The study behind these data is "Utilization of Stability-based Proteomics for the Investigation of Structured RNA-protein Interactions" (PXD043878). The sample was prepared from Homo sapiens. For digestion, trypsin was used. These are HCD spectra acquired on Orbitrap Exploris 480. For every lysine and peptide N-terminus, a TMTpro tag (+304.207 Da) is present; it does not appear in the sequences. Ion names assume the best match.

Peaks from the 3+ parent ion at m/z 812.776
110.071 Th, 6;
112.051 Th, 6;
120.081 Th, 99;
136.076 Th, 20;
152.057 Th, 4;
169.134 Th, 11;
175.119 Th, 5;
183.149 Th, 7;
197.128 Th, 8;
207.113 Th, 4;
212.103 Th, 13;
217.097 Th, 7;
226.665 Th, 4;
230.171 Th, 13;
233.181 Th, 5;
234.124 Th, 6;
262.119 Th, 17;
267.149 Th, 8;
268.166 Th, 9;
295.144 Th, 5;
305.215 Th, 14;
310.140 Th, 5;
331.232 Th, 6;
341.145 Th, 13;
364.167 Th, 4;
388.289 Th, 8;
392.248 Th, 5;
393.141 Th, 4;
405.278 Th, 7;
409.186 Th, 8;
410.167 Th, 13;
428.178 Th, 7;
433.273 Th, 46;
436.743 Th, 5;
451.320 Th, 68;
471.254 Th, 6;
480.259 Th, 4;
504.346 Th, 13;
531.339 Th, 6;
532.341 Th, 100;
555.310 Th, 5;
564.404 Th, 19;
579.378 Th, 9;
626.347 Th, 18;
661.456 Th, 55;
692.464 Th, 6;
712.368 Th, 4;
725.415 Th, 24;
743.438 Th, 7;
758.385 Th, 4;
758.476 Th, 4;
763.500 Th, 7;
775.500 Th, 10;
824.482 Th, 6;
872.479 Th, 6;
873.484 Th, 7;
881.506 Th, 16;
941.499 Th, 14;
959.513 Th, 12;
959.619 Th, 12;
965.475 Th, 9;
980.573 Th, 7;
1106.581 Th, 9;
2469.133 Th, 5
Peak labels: b2 532.341 | F immonium 120.081 | y1 451.320 | y3 661.456 | b1 433.273 | y2 564.404 | int FN 262.119 | tag ion 305.215 | b6-H2O 941.499 | int PNE 341.145 | a2 504.346 | int PN 212.103 | b6 959.513 | int VP-CO 169.134 | y4 775.500 | b7 1106.581 | int FF-CO 267.149 | int VP 197.128 | int FFN 409.186 | a1 405.278 | int PNES 428.178 | b4 743.438 | b5 13C 873.484 | b5 872.479 | int FN-CO 234.124 | y3++ 331.232 | int FF 295.144 | y4-NH3 758.476
Suggested sequence: QVPNESFFNFFNPLK, firm
Modified residues: only the fixed ones | Formula: C104[13C]14H172N22[15N]4O29 | Calculated mass: 2435.3135 Da | Matched intensity: 68% | Backbone bonds with an ion: 10 of 14 | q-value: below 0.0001 | Source protein: Nucleosome assembly protein 1-like 4 (NAP1L4, Q99733) | Observed mass: 2435.306 Da